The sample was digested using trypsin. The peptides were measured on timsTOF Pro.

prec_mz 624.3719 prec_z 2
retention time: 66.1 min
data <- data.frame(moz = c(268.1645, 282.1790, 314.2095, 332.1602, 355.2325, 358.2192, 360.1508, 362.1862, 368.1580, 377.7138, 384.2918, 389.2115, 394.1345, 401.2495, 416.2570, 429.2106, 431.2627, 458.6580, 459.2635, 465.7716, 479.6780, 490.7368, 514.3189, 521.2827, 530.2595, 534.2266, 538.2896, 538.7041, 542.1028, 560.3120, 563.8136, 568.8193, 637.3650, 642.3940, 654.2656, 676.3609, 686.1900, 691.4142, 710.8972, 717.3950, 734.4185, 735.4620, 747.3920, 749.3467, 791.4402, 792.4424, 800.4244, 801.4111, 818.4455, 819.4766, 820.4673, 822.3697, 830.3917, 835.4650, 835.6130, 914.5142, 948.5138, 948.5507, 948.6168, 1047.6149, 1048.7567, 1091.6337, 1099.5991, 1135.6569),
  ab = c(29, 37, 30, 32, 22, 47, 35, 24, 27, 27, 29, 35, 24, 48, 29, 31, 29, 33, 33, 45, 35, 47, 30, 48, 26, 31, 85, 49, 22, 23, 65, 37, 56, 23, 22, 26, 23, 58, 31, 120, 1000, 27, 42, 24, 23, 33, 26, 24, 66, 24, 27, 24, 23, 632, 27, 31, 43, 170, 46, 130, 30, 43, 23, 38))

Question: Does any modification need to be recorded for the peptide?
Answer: No modifications to list.

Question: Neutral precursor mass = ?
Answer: First m/z − 1.00728, then × 2: 1246.729 Da.

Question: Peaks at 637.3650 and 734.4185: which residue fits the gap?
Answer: With a residue mass of 97.0528, proline (P) matches the gap of 97.0535.

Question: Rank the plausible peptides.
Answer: ISVITPVYSIR - almost certain

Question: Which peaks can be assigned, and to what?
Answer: 538.2896 y4, 637.3650 y5, 734.4185 y6, 835.4650 y7, 948.5507 y8, 1047.6149 y9, 514.3189 b5, 717.3950 y6-NH3, 818.4455 y7-NH3, 465.7716 y8-H2O++, 282.1790 b3-H2O